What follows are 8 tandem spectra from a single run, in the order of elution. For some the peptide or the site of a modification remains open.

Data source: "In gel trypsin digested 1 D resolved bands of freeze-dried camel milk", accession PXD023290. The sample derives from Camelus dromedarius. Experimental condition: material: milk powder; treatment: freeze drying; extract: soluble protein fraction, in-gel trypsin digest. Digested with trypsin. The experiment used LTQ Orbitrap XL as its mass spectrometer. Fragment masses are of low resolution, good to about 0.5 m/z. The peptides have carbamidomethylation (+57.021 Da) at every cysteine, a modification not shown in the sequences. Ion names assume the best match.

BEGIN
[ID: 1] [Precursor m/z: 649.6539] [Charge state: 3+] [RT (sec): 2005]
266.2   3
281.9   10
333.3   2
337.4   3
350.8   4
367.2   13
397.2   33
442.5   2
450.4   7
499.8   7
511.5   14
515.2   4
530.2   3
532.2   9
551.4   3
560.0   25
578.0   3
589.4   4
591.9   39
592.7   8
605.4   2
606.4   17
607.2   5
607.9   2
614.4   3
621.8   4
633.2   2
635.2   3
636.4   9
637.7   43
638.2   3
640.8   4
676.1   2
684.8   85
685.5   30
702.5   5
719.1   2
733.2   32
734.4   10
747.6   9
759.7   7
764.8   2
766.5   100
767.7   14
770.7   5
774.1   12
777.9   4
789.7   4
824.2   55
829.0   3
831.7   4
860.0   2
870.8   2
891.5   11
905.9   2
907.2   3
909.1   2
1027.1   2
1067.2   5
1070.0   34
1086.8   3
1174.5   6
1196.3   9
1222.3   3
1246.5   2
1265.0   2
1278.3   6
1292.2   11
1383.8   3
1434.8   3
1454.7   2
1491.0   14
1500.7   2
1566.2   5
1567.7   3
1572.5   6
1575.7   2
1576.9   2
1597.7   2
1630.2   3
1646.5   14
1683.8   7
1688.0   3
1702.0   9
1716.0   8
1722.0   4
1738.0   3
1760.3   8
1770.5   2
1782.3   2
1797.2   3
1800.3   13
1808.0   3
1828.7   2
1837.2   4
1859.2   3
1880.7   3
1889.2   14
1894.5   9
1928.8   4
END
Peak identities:
636.4 → y5
733.2 → y6 +P
367.2 → y6^2+
499.8 → y8^2+ +HK
1070.0 → y9 +A
591.9 → y10^2+ +L
684.8 → y11^2+ +W
766.5 → y12^2+ +Y
511.5 → y12^3+
824.2 → y13^2+ +D
606.4 → y15^3+ +GI
397.2 → b4-H2O
891.5 → b15-H2O^2+
Match: EGIDYWLAHKPLCSEK via the M+1 peak 99%
Chemical formula: C88H132N22O26S; Order not fixed by the main ion series: G2-I3, H9-K10, L12-K16

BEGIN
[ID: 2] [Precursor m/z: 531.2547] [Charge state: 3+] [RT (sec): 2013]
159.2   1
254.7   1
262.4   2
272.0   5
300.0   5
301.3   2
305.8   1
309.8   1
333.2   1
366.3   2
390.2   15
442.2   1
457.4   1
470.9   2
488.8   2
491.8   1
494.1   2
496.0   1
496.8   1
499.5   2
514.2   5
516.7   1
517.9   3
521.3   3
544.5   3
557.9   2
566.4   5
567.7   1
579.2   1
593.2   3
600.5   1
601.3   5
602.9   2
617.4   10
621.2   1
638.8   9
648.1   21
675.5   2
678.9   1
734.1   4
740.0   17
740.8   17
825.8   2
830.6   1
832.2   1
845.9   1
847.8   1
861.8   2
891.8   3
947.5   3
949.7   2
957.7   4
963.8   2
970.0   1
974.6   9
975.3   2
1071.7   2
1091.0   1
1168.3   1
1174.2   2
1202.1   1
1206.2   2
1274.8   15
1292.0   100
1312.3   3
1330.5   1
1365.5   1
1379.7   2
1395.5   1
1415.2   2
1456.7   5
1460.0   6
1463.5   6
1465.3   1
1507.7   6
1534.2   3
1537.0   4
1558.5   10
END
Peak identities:
262.4 → y2 +SR
390.2 → y3 +Q
617.4 → y5 +NL
566.4 → y9^2+
1292.0 → y10 +C
366.3 → b5^2+
974.6 → b7 +NE
601.3 → b9^2+ +NL
Match: IWCRDNENLQSR via the M+1 peak 95%
Chemical formula: C65H103N23O22S; Order not fixed by the main ion series: I1-W2, R4-D5, N6-E7, N8-L9, S11-R12

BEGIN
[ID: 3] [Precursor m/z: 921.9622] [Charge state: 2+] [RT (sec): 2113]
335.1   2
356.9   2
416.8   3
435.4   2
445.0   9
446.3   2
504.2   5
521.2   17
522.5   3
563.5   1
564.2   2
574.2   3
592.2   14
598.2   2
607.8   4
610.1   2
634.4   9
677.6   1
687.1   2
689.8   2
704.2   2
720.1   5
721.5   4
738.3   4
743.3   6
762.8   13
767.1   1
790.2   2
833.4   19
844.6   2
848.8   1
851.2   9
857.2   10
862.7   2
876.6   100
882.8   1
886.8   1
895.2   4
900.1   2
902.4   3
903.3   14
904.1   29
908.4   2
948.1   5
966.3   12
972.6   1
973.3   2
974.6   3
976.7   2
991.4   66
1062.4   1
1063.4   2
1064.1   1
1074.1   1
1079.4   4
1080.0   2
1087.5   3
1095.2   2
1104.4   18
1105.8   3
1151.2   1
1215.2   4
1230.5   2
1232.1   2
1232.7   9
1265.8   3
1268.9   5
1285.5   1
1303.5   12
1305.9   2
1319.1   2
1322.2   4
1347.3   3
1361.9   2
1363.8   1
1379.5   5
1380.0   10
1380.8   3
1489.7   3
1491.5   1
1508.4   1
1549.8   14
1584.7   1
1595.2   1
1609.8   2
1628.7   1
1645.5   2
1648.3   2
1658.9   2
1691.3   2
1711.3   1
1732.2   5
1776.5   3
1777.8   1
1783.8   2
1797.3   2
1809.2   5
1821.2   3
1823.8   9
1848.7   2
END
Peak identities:
521.2 → y3 +WCR
634.4 → y4 +I
762.8 → y5 +K
876.6 → y6 +N
991.4 → y7 +N(deam)
1104.4 → y8 +I
1232.7 → y9 +Q
1380.0 → y10 +F
1549.8 → y12 +GL
857.2 → y13^2+ +Y
738.3 → b6
851.2 → b7 +I
966.3 → b8 +N(deam)
504.2 → y3-NH3
974.6 → y7-NH3
1087.5 → y8-NH3
445.0 → b4-H2O
592.2 → b5-H2O
721.5 → b6-NH3
833.4 → b7-H2O
1489.7 → b12-H2O
1380.8 → y10 iso1
Match: EYGLFQIN(deam)NKIWCR via the M+1 peak 85% / anything else 15%
Chemical formula: C84H124N22O23S; Order not fixed by the main ion series: G3-L4, W12-R14

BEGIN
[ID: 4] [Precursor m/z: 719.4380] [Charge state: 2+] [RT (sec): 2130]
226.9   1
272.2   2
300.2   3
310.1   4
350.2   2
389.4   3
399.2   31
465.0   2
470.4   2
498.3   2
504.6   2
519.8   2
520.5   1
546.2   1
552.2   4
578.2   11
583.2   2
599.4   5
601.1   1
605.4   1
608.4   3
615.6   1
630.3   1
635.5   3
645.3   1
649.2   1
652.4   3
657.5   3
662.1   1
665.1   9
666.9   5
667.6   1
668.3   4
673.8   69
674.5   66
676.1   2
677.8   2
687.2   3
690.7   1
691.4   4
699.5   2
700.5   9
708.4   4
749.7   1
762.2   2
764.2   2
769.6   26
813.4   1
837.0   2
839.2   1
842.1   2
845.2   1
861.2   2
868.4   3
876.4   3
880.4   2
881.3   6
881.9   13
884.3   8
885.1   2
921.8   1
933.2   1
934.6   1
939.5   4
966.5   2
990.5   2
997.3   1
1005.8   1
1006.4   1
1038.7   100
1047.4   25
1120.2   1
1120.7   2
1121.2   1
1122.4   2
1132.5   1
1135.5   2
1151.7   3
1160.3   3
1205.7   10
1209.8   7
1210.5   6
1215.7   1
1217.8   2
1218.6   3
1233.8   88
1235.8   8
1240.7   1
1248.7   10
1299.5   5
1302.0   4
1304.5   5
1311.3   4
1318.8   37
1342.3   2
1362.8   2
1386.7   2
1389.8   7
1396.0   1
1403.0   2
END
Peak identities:
399.2 → y4
708.4 → y7 +PLV
939.5 → b9
1038.7 → b10 +V
1135.5 → b11 +P
674.5 → b13^2+ +VI
1248.7 → y12-H2O
Match: GLHPVPQPLVPVIA via the M+1 peak 98%
Chemical formula: C69H113N17O16; From protein: Beta-casein (CSN2, Q9TVD0); Order not fixed by the main ion series: G1-Q7, P8-L9, V12-I13

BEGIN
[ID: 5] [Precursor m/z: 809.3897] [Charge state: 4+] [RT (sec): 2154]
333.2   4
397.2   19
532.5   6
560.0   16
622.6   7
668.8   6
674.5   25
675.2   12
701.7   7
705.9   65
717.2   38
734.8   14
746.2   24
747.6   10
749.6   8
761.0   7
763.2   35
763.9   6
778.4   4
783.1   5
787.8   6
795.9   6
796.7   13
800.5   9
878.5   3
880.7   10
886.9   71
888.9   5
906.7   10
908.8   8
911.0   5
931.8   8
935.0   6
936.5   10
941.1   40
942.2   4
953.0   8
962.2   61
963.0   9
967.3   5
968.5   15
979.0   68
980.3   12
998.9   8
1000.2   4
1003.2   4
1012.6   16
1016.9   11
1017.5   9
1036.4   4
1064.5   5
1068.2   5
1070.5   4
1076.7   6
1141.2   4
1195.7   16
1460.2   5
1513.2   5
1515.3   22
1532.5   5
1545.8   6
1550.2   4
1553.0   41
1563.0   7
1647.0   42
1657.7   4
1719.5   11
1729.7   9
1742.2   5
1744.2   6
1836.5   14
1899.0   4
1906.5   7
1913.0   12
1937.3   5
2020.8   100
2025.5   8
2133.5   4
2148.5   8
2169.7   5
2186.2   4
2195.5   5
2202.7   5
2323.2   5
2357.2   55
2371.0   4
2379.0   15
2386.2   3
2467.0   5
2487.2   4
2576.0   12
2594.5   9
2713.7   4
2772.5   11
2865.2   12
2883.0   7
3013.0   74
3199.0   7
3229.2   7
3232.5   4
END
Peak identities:
333.2 → y2 +KW
936.5 → y6
1064.5 → y7 +Q
962.2 → y14^2+
2020.8 → y15 +P
674.5 → y15^3+
717.2 → y16^3+ +K
2357.2 → y18 +AH
979.0 → y22^3+
1016.9 → y23^3+ +I
1553.0 → y24^2+ +G
2772.5 → b22
1545.8 → y11-H2O
397.2 → b4-H2O
746.2 → b6-H2O
1195.7 → b10-H2O
675.2 → b17-H2O^3+
1076.7 → b18-H2O^2+
1515.3 → b24^2+ or y23-H2O^2+
Match: EGIDYWLAHKPLCSEKLEQWQCEKW via the M+1 peak 99%
Chemical formula: C147H213N37O42S2; Order not fixed by the main ion series: D4-L7, A8-H9, L12-E18, W20-C22, K24-W25

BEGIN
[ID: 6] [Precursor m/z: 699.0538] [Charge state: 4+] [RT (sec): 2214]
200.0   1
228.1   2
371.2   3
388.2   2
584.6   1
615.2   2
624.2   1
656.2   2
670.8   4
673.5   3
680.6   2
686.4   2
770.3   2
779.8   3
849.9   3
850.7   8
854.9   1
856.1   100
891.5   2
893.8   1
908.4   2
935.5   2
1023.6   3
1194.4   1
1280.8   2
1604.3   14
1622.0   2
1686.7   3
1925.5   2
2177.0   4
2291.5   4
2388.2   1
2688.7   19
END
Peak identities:
770.3 → y13^2+
1686.7 → y14 +F
2177.0 → y18
228.1 → b2 +NI
388.2 → b3 +C
371.2 → b3-NH3
686.4 → b6-NH3
856.1 → b14^2+ or y21^3+
Match: NICDISCDKFLDDDLTDDKMCAK via the M+1 peak 90%
Chemical formula: C113H182N30O44S4; Order not fixed by the main ion series: N1-I2, D4-I5, S6-K9, L11-K23

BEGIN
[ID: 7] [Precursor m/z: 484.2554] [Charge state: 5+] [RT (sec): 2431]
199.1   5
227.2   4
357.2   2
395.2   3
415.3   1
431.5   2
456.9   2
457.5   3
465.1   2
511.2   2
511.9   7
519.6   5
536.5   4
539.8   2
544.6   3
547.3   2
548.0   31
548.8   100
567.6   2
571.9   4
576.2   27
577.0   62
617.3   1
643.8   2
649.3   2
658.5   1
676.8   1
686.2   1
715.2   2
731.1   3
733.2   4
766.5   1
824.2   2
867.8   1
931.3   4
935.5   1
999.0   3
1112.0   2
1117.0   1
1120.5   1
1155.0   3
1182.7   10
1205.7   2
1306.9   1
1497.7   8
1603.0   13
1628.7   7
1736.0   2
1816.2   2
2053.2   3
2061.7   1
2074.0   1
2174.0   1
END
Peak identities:
733.2 → y6
1182.7 → y10
395.2 → y10^3+
511.2 → y12^3+ +YW
824.2 → y13^2+ +D
649.3 → y16^3+ +EGI
2074.0 → y17 +K
227.2 → b2 +IL
2053.2 → b17
1628.7 → y13-H2O
199.1 → a2
Match: ILDKEGIDYWLAHKPLCSEK via the M+2 peak 90%
Chemical formula: C110H171N27O32S; Order not fixed by the main ion series: E5-I7, Y9-W10, L11-K14, P15-C17, S18-K20

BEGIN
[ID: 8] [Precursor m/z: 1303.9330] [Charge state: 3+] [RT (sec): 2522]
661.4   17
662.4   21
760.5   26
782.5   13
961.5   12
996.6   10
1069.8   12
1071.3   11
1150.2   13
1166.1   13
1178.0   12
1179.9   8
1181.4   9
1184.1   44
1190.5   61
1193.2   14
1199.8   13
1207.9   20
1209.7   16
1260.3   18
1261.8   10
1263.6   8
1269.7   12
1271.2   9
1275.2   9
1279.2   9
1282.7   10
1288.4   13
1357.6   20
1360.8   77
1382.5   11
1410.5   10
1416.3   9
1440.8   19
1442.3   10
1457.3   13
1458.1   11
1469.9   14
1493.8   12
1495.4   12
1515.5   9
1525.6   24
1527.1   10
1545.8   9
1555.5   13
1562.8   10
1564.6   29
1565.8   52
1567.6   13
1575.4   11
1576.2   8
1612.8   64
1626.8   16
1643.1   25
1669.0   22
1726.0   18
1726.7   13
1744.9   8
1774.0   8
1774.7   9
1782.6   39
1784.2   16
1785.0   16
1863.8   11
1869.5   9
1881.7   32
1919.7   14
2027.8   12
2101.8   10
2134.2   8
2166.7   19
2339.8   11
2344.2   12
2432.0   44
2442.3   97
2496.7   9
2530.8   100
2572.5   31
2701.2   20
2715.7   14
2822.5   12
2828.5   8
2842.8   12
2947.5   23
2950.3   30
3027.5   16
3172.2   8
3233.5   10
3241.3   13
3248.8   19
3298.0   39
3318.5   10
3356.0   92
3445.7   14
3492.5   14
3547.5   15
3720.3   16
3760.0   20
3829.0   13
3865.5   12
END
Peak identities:
661.4 → y6
760.5 → y7 +V
1190.5 → y11
1525.6 → y14 +GYD
1612.8 → y15 +S
2027.8 → y18 +FHM
1071.3 → y19^2+ +I
1357.6 → y23^2+
1457.3 → y25^2+ +AE
1564.6 → y27^2+ +TL
1774.7 → y32^2+
782.5 → b8
996.6 → b10 +TL
1382.5 → b13 +AEW
1881.7 → b17
1410.5 → b25^2+
1575.4 → b28^2+ +ETV
1782.6 → b32^2+
1288.4 → y12-NH3
1726.7 → y16-NH3
2701.2 → b24-H2O
3318.5 → b30-NH3
1207.9 → y21^2+ or b33^3+
1863.8 → b17-H2O or y17-NH3
Match: DMNGHGGITLAEWICIIFHMSGYDTETVVSNNGNR via the M+1 peak 65% / DMNGHGGITLAEWICIIFHMSGYDTETVVSNN(deam)GNR 20% / anything else 15%